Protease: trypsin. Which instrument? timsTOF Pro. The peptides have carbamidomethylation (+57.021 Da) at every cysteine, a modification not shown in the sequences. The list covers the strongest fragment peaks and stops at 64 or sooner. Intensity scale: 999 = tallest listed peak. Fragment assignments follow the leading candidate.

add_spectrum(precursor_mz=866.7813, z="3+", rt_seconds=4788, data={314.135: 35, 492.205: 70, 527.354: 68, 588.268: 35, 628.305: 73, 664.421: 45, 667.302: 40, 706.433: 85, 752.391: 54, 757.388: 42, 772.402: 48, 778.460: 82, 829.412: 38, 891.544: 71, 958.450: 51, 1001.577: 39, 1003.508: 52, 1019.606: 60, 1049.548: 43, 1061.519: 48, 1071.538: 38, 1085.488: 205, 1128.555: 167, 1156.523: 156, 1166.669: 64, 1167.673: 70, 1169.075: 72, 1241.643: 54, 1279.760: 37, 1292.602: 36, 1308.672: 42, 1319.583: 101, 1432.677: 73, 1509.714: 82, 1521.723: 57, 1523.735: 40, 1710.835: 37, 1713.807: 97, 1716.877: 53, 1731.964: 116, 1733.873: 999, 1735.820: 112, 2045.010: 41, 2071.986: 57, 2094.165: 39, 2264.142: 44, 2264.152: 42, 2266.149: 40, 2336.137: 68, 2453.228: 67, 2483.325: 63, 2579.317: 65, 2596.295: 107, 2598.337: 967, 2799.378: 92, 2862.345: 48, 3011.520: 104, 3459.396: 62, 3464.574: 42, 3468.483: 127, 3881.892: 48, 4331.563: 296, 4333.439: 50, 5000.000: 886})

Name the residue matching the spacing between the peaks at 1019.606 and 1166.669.
The two peaks differ by 147.063; this matches phenylalanine (F), residue mass 147.068.

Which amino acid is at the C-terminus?
Lysine, i.e. K.

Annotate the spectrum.
527.354 is y5 | 628.305 is b5 | 664.421 is y6 | 778.460 is y7 | 891.544 is y8 | 1019.606 is y9 | 1085.488 is b9 | 1156.523 is b10 | 1166.669 is y10 | 1167.673 is y10 M+1 | 1279.760 is y11 | 1319.583 is b11 | 1432.677 is b12 | 2071.986 is b17 | 2483.325 is y21 | 2598.337 is precursor

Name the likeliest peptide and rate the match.
DRENIEQEAAYLFQLNHPGILK (almost certain)

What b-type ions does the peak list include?
b5, b9, b10, b11, b12 and b17.

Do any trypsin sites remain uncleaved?
1, on the C-terminal side of R2.